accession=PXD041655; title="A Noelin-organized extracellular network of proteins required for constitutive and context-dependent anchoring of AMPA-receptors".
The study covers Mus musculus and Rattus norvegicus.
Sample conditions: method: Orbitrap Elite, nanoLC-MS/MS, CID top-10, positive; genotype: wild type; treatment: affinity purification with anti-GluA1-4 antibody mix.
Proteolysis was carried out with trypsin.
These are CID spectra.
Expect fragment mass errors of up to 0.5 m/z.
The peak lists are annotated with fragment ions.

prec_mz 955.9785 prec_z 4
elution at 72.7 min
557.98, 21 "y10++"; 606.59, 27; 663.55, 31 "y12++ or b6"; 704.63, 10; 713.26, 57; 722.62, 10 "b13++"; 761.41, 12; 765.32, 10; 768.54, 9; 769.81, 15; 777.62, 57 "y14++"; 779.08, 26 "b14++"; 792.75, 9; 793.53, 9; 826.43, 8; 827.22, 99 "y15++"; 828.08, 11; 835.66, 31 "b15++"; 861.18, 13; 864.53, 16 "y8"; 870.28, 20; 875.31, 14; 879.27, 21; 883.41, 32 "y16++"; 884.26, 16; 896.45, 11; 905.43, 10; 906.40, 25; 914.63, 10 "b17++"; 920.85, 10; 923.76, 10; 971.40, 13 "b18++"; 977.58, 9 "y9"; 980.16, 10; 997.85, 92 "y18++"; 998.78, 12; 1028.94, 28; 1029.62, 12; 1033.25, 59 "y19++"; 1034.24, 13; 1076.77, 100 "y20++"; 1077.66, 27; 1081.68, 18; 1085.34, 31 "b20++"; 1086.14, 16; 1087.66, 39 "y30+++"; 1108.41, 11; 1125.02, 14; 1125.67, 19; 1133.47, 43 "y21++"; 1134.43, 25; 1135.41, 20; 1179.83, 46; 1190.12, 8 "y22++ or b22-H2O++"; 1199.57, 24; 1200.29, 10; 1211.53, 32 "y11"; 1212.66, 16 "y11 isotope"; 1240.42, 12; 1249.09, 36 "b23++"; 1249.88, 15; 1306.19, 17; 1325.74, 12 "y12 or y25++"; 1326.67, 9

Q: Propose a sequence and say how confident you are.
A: EGVYITEEIHNTGLLSALDLVEVNPHLATSEEEAK (99%)

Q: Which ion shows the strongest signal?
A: You are looking at y20++ at m/z 1076.77, which corresponds to the last 20 residues (SALDLVEVNPHLATSEEEAK), charge 2+.

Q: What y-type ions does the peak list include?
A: y8, y9, y10, y11, y14, y15, y16, y18, y19, y20, y21 and y30.

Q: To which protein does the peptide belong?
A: Arginase-2, mitochondrial (Arg2, O08691, Mus musculus), residues 275 to 309.

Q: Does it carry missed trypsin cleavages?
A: Count: 0.